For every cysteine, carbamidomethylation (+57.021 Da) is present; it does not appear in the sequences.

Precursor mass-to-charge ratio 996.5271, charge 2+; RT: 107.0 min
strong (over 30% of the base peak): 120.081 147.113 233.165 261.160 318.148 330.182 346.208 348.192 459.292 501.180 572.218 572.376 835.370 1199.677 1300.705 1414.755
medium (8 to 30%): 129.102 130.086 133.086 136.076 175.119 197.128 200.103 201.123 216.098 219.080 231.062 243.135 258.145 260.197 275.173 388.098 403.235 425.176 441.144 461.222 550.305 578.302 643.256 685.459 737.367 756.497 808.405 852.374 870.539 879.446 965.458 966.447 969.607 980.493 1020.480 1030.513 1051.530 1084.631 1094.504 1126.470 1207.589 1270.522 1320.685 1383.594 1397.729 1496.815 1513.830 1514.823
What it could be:
1. FLSMVNTDDVNAIILAQK (0.99)
Mods: none
Chemical formula: C88H146N22O28S
Error: -0.1 ppm
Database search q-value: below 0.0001
From protein: KxDL motif-containing protein 1 (Kxd1, Q80XH1)
Species: Mus musculus
Order not shown by the fragments: F1-L2, T7-D8
Fragment assignments:
- 120.08: immonium F
- 129.10: y1-H2O
- 130.09: y1-NH3
- 147.11: y1
- 200.10: int. AQ
- 201.12: int. LS
- 216.10: int. NT
- 219.08: int. SM
- 231.06: int. DD
- 233.17: a2
- 258.15: y2-NH3
- 261.16: b2
- 275.17: y2
- 318.15: int. SMV
- 330.18: b3-H2O
- 346.21: y3
- 348.19: b3
- 459.29: y4
- 461.22: b4-H2O
- 550.31: a5
- 572.38: y5
- 578.30: b5
- 685.46: y6
- 756.50: y7
- 870.54: y8
- 969.61: y9
- 1084.63: y10
- 1300.71: y12
- 1397.73: y13-NH3
- 1414.76: y13
- 1513.83: y14
- 1514.82: y14+i

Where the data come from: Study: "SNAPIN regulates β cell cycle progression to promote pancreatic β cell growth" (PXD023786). Organism of origin: Mus musculus. Experimental condition: strain: Min6; material: pancreatic beta cell line cells; treatment: anti-Flag pull-down; extract: Flag immunoprecipitation eluate. The digestion used trypsin. Fragmentation by HCD; spectra measured on Orbitrap Fusion Lumos.